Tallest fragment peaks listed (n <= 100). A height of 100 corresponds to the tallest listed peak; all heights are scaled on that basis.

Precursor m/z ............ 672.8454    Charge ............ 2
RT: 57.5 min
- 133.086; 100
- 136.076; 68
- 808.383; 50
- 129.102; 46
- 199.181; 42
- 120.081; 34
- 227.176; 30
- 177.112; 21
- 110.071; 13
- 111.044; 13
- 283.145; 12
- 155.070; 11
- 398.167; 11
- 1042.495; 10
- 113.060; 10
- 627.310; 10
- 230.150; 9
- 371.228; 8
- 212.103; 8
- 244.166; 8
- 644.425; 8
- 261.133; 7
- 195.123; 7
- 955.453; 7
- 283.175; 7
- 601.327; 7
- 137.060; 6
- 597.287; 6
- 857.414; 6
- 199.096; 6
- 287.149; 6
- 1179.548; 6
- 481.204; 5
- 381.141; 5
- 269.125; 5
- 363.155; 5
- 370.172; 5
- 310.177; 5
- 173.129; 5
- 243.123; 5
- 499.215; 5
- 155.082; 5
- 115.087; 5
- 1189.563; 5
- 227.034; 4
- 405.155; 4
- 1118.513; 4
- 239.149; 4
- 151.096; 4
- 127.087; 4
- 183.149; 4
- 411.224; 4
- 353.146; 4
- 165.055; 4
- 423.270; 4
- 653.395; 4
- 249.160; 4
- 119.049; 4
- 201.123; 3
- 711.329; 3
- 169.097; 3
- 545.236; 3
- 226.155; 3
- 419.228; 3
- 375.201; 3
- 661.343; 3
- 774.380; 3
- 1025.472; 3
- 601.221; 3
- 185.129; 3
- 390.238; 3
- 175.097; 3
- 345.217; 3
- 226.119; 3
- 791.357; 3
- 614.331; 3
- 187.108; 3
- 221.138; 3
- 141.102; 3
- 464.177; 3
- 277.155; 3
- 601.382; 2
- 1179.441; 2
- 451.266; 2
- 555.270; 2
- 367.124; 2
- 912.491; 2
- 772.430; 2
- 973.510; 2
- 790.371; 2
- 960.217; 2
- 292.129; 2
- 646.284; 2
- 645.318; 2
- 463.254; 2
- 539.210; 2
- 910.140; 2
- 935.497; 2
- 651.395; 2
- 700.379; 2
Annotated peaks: 310.177 -> y2 +KY | 411.224 -> y3 +T | 597.287 -> y5 +GE | 711.329 -> y6 +N | 808.383 -> y7 +P | 955.453 -> y8 +F | 1118.513 -> y9 +Y | 227.176 -> b2 +LL | 390.238 -> b3 +Y | 790.371 -> y7-H2O | 791.357 -> y7-NH3 | 199.181 -> a2 | 269.125 -> internal PNG | 398.167 -> internal PNGE | 499.215 -> internal PNGET | 627.310 -> internal PNGETK | 120.081 -> imm F | 136.076 -> imm Y
Possible identities:
* LLYFPNGETKY: 0.99
Elemental formula: C65H93N13O18
Theoretical neutral mass: 1343.6762 Da
Explained intensity: 36%
Backbone bonds with an ion: 7 of 10
Taxon: Homo sapiens
Observed mass: 1343.676 Da
Residues whose order the peaks leave open: G7-E8, K10-Y11

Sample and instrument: Sample species: Homo sapiens. The sample: material: lung tumor tissue; clinical group: non-small cell lung carcinoma; extract: MHC class I immunoprecipitation (W6/32), eluted peptides. No protease was used to prepare these peptides. MS used: orbitrap.